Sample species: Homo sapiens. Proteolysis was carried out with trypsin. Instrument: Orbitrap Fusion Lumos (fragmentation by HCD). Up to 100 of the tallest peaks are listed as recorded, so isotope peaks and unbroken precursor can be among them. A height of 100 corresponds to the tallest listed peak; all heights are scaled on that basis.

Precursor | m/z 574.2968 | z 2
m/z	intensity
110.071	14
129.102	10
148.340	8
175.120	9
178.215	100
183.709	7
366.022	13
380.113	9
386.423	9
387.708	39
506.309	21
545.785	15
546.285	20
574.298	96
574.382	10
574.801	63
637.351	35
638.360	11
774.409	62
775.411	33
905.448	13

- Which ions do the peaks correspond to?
  110.071 → imm H
175.120 → y1
387.708 → y6(2+)
506.309 → y4
574.298 → parent(2+)
574.801 → parent(2+) isotope
637.351 → y5
638.360 → y5 isotope
774.409 → y6
775.411 → y6 isotope
905.448 → y7

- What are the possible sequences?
  K(+114.04)MHMFIAR (confident)

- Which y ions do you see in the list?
  y1, y4, y5, y6 and y7.

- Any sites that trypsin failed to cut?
  It has none.